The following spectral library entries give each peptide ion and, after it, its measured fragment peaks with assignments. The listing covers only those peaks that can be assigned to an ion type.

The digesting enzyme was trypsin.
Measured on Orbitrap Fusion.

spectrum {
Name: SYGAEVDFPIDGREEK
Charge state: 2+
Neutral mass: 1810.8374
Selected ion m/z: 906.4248
943.4768 / 999 "y8"
1090.5431 / 557 "y9"
618.3176 / 495 "y5"
1205.5696 / 492 "y10"
308.1223 / 284 "b3"
781.3723 / 277 "y14²⁺"
1304.6324 / 250 "y11"
223.1062 / 184 "a2"
722.2923 / 175 "b7"
490.1906 / 170 "b5-H2O"
508.2018 / 142 "b5"
379.1596 / 141 "b4"
1433.6744 / 126 "y12"
733.3497 / 117 "y6"
925.4698 / 96 "y8-H2O"
258.1053 / 89 "int. GAE"
846.4249 / 82 "y7"
607.2688 / 79 "b6"
926.4499 / 75 "y8-NH3"
251.1004 / 74 "b2"
869.3663 / 70 "b8"
276.1567 / 64 "y2"
357.1762 / 60 "int. GAEV"
292.1277 / 51 "int. YGA"
147.1120 / 48 "y1"
}
Chance of being right: 99%

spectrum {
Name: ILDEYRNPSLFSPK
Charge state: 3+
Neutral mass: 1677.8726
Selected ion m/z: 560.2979
726.8589 / 999 "y12²⁺"
783.4011 / 540 "y13²⁺"
199.1792 / 314 "a2"
244.1642 / 194 "y2"
669.3463 / 174 "y11²⁺"
604.8244 / 108 "y10²⁺"
227.1742 / 86 "b2"
331.1960 / 66 "y3"
717.8583 / 61 "y12-H2O²⁺"
718.3488 / 51 "y12-NH3²⁺"
147.1117 / 50 "y1"
226.1541 / 43 "y2-H2O"
774.3972 / 37 "y13-H2O²⁺"
478.2651 / 36 "y4"
201.1216 / 35 "int. SL"
904.4575 / 35 "b7"
660.3402 / 25 "y11-H2O²⁺"
889.4833 / 25 "y8"
523.2849 / 23 "y9²⁺"
229.1173 / 23 "int. LD"
185.0915 / 22 "int. PS"
388.2210 / 22 "y7²⁺"
235.1061 / 20 "int. FS"
173.1285 / 20 "int. SL-CO"
591.3554 / 20 "y5"
183.1107 / 17 "int. SL-H2O"
}
Chance of being right: 99%

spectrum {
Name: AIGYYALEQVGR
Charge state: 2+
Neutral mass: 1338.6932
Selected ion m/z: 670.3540
935.4931 / 999 "y8"
772.4313 / 870 "y7"
1155.5767 / 800 "y10"
157.1335 / 770 "a2"
701.3943 / 487 "y6"
588.3107 / 370 "y5"
185.1283 / 324 "b2"
136.0755 / 308 "Y immonium"
242.1498 / 284 "b3"
377.2185 / 259 "a4"
459.2684 / 183 "y4"
455.1933 / 167 "int. GYYA"
193.0970 / 143 "int. GY-CO"
232.1405 / 141 "y2"
1098.5522 / 132 "y9"
384.1556 / 129 "int. GYY"
405.2134 / 112 "b4"
331.2083 / 90 "y3"
540.2808 / 81 "a5"
639.3126 / 71 "b6"
175.1188 / 62 "y1"
569.2867 / 57 "y10-H2O²⁺"
568.2792 / 52 "b5"
661.3459 / 51 "prec-H2O²⁺"
611.3182 / 45 "a6"
221.0921 / 43 "int. GY"
299.1385 / 42 "int. YY-CO"
468.2518 / 40 "y8²⁺"
207.1129 / 30 "int. YA-CO"
334.1758 / 28 "int. IGY"
327.1315 / 26 "int. YY"
235.1078 / 25 "int. YA"
398.1677 / 25 "int. YYA"
570.2995 / 23 "y5-H2O"
158.0919 / 19 "y1-NH3"
442.2386 / 18 "y4-NH3"
258.1105 / 14 "int. EQ"
}
Chance of being right: 99%